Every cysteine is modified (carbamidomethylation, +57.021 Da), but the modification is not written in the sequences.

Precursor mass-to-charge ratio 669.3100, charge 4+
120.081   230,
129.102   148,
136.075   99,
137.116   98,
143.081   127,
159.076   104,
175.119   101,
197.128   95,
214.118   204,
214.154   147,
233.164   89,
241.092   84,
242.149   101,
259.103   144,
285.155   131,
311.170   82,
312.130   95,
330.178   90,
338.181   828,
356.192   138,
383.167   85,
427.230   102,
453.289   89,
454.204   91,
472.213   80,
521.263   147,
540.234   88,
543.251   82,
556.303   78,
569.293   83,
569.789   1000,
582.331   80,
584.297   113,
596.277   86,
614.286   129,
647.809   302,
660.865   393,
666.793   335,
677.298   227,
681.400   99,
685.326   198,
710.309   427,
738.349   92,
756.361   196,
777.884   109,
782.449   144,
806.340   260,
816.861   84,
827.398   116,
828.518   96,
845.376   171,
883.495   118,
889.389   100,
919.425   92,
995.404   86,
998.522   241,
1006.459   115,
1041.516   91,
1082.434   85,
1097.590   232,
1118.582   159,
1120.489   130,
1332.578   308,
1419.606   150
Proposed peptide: GGGSAAAAAAAAASGGGVSPDNSIEHSDYR
Conf.: 90%
Share of listed intensity explained: 51%
Cleavages seen: 19 of 29
Protein: Pre-B-cell leukemia transcription factor 2 (PBX2, P40425)
Protein positions: 133-162
Taxon: Homo sapiens
Order taken from the database: G1-S4, A13-S14, G16-V18, P20-D21, S27-D28
Ion assignments:
175.119: y1
338.181: y2
540.234: y4
677.298: y5
806.340: y6
919.425: y7
1006.459: y8
1120.489: y9
1332.578: y11
666.793: y11²⁺
1419.606: y12
710.309: y12²⁺
816.861: y15²⁺
845.376: y16²⁺
259.103: b4
472.213: b7
543.251: b8
614.286: b9
685.326: b10
756.361: b11
827.398: b12
241.092: b4-H2O
312.130: b5-H2O
383.167: b6-H2O
454.204: b7-H2O
596.277: b9-H2O
738.349: b11-H2O
143.081: internal-AA
159.076: internal-SA
214.118: internal-AAA
285.155: internal-AAAA
136.075: imm. Y

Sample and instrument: The sample originates from Homo sapiens. Sample details: strain: HEK293; material: cells; extract: total proteome; method: SILAC labelling; fraction: 04. Proteins were cut into peptides with trypsin. Precursors were fragmented using HCD.